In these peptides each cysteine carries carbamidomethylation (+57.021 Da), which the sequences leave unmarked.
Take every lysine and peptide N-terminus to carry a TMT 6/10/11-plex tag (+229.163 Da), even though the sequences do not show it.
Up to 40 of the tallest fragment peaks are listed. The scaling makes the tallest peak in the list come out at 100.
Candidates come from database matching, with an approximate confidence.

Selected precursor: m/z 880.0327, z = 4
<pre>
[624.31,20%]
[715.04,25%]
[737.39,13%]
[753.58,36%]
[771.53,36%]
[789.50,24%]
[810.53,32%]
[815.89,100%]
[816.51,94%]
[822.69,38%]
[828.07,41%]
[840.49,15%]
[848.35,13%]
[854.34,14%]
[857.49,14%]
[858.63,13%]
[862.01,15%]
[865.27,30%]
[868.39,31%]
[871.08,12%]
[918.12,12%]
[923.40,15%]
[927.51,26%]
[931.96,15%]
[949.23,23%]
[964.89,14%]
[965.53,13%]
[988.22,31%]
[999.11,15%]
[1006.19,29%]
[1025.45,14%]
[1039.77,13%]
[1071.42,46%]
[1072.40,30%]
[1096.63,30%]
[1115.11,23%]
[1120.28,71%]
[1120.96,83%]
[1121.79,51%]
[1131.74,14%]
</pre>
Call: GITENVLDKILIENPKQWLTFK as its M+1 isotope
Estimated probability: 80%
Competing matches: something else (20%)
Observed mass: 3516.102 Da (M+1 peak)
Peak assignments: [(624.31, "y3+"), (737.39, "y4+"), (923.40, "y5+"), (753.58, "y8++"), (931.96, "y11++"), (988.22, "y12++"), (815.89, "y14+++"), (854.34, "y15+++"), (1039.77, "y20+++"), (715.04, "b9++"), (771.53, "b10++"), (828.07, "b11++"), (949.23, "b13++"), (822.69, "b16+++"), (865.27, "b17+++"), (927.51, "b18+++"), (1006.19, "b14++ or y19+++")]

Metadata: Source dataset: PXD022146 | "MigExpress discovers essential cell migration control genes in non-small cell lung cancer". The sample derives from Homo sapiens. The sample: material: cultured cells (cell lysate); medium: RPMI with 10% FBS. Digestion of the proteins employed trypsin. Tandem mass spectra were obtained on Orbitrap Fusion Lumos by means of CID fragmentation. Fragment masses are of low resolution, good to about 0.5 m/z.